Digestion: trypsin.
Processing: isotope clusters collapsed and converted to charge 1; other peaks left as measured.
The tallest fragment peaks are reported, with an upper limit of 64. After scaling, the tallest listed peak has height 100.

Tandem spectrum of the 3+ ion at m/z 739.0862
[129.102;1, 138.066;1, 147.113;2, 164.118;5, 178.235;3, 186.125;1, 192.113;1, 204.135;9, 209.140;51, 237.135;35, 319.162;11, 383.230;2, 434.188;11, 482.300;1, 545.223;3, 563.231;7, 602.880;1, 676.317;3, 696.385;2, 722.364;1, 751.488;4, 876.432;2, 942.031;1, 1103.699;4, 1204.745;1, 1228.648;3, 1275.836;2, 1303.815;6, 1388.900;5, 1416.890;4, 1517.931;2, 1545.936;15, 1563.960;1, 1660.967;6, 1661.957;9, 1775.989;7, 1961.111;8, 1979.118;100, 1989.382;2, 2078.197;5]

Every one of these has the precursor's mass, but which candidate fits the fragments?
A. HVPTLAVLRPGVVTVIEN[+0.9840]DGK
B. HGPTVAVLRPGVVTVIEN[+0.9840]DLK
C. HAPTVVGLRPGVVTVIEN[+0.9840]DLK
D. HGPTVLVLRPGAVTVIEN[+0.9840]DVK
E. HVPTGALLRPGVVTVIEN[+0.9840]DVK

The answer is A, HVPTLAVLRPGVVTVIEN[+0.9840]DGK.

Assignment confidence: 99%
Peak assignments: 1979.12 is y19+, 209.14 is a2+, 237.14 is b2+, 319.16 is y3+, 434.19 is y4+, 204.14 is y2+, 1961.11 is y19-H2O+, 563.23 is y5+, 2078.20 is y20+, 676.32 is y6+, 545.22 is y5-H2O+, 1228.65 is y12+, 383.23 is int. PTLA, 876.43 is y8+, 147.11 is y1+, 129.10 is y1-H2O+, 482.30 is int. PTLAV, 186.13 is y2-H2O+